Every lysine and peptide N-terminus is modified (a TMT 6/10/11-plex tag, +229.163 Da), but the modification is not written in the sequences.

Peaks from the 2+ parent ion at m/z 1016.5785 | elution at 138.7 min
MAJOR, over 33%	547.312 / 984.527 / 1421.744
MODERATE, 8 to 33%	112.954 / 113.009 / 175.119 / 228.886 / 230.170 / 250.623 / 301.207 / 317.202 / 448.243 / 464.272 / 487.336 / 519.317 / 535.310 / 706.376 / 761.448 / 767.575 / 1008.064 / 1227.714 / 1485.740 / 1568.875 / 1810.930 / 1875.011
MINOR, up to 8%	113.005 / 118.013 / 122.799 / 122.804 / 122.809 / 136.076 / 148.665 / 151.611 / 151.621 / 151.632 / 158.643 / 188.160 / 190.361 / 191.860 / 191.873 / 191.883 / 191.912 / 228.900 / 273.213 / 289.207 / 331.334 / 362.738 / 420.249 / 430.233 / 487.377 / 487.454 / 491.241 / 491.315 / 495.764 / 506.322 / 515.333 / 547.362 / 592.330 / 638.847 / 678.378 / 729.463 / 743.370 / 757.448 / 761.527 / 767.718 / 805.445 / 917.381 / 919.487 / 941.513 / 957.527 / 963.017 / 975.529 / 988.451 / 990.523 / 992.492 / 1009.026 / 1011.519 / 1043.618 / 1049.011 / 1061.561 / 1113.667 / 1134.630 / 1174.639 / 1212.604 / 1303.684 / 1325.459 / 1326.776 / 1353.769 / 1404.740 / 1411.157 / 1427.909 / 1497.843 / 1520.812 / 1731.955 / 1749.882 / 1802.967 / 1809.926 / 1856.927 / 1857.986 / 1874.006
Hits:
1. AYAGNVNAAIETIGIVAR (confident, 99%)
Theoretical neutral mass: 2031.1316 Da | Error: +5.3 ppm | Bonds covered: 14 of 17
Peak identities:
136.076  imm Y
175.119  y1
230.170  intact tag
273.213  a1
301.207  b1
464.272  b2
515.333  y5
535.310  b3
592.330  b4
678.378  a5
706.376  b5
729.463  y7
805.445  b6
919.487  b7
990.523  b8
1008.064  p-NH3++
1061.561  b9
1113.667  y11
1174.639  b10
1227.714  y12
1303.684  b11
1326.776  y13
1404.740  b12
1497.843  y15
1568.875  y16
1731.955  y17

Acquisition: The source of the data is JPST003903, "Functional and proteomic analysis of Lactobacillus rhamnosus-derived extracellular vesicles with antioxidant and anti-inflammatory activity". Sample source (organism): Lacticaseibacillus rhamnosus. Recorded for this sample: strain: BS-Pro-8 (KCTC 15876BP); material: bacterial vesicles (extracellular vesicles and cell-derived vesicles, pooled); method: TMT 6-plex, nano-LC C18, Orbitrap Exploris 480; tmt channels: extracellular vesicles and cell-derived vesicles. Digestion of the proteins employed trypsin. MS/MS fragmentation: HCD.